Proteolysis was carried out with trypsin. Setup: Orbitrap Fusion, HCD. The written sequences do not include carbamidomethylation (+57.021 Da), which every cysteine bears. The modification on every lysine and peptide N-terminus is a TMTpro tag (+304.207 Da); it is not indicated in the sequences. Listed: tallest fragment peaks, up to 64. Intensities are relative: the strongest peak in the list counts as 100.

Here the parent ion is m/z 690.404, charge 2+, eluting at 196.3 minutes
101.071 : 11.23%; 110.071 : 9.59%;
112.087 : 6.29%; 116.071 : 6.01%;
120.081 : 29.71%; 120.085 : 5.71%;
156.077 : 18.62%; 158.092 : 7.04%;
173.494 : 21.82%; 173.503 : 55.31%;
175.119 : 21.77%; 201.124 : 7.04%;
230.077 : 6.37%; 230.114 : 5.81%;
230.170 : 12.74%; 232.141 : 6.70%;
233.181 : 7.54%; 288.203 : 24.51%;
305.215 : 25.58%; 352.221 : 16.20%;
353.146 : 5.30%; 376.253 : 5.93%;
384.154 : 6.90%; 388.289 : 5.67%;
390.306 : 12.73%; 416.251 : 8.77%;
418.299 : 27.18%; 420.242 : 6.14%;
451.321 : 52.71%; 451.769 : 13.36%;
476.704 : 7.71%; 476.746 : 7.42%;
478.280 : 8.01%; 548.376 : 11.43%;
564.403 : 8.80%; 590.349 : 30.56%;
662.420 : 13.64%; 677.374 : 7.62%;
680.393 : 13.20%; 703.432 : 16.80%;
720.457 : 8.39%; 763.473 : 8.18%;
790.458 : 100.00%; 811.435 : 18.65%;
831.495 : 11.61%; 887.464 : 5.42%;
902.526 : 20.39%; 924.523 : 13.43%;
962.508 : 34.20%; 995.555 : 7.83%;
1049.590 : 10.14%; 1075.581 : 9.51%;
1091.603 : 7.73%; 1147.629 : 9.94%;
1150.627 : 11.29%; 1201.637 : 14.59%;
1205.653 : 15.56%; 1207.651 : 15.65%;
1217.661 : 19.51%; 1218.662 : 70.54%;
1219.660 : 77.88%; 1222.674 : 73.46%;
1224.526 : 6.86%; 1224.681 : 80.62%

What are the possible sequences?
#1 IGDLQAFVGR: very high, 99%

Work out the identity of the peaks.
101.071 imm. Q, 112.087 imm. R-NH3, 120.081 imm. F, 158.092 y_1-NH3, 175.119 y_1, 232.141 y_2, 305.215 intact tag, 390.306 a_1, 418.299 b_1, 478.280 y_4, 590.349 b_3, 677.374 y_6, 703.432 b_4, 790.458 y_7, 831.495 b_5, 902.526 b_6, 962.508 y_9, 1049.590 b_7

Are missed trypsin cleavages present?
No missed sites.

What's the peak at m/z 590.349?
The ion observed at m/z 590.349 is b_3. It represents the first 3 residues (IGD), charge 1+.

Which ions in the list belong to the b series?
b1, b3, b4, b5, b6 and b7.

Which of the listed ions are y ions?
y1, y2, y4, y6, y7 and y9.